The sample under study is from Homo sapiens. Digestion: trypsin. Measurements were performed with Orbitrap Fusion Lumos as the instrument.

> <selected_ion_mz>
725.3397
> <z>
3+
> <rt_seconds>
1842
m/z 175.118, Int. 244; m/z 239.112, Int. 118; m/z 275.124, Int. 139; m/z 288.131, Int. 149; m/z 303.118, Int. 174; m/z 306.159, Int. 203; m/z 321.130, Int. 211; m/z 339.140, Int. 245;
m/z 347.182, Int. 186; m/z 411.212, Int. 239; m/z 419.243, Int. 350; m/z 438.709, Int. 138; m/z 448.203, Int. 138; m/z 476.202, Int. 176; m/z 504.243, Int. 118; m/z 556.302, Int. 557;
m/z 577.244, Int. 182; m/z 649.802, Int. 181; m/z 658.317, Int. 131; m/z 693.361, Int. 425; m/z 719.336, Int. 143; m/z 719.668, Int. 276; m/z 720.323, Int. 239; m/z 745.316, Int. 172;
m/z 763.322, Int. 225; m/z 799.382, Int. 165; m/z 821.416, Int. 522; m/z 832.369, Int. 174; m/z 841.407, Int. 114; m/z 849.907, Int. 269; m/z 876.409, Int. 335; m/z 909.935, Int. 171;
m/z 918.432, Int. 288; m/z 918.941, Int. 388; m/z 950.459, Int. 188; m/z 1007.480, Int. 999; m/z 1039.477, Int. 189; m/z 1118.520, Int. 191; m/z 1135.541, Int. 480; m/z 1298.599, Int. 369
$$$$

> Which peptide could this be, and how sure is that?
#1 NSHHTWLYQGEGAHHIMR - 99%

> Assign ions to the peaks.
1007.48 y9, 556.30 y4, 821.42 y7, 1135.54 y10, 693.36 y5, 918.94 y15++ iso1, 1298.60 y11, 419.24 y3, 876.41 b7, 918.43 y15++, 719.67 prec-NH3+++, 849.91 y14++, 339.14 b3, 175.12 y1, 411.21 y7++, 763.32 b6, 321.13 b3-H2O, 306.16 y2, 1118.52 y10-NH3, 1039.48 b8, 950.46 y8, 347.18 y5++, 577.24 b5, 649.80 y11++, 476.20 b4, 745.32 b6-H2O, 909.94 y15-NH3++, 799.38 y13++, 288.13 int TW, 719.34 prec-H2O+++, 275.12 int HH, 438.71 b7++, 448.20 a4, 658.32 y16+++, 504.24 y9++, 239.11 int HT